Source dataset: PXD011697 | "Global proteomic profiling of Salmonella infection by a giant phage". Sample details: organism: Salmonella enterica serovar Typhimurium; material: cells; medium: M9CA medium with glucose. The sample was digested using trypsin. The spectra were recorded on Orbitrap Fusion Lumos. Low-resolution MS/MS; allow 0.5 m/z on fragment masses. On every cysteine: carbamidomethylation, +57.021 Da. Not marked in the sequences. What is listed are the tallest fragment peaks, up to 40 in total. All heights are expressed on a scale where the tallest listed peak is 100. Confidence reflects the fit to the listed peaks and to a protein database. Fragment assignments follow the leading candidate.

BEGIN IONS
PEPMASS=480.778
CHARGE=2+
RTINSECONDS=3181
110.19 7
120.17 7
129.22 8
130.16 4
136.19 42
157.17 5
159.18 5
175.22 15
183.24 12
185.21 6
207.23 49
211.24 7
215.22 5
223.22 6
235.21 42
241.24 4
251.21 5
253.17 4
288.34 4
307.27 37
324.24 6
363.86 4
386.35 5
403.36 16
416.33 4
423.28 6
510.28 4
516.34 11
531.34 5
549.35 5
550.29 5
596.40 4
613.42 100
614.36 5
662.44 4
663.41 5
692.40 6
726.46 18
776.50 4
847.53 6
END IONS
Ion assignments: 175.22 -> y1 +R; 403.36 -> y3 +VE; 516.34 -> y4 +I; 613.42 -> y5 +P; 307.27 -> y5^2+; 726.46 -> y6 +L; 363.86 -> y6^2+; 235.21 -> b2 +AY; 157.17 -> y1-H2O; 386.35 -> y3-NH3; 596.40 -> y5-NH3; 207.23 -> a2; 136.19 -> imm(Y); 614.36 -> y5 isotope
Peptide: AYLPIVER [99%]
Theoretical neutral mass: 959.5440 Da | Share of listed intensity explained: 71% | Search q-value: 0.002 | Neutral mass: 959.541 Da | Residues the ladder does not order: A1-Y2, V6-E7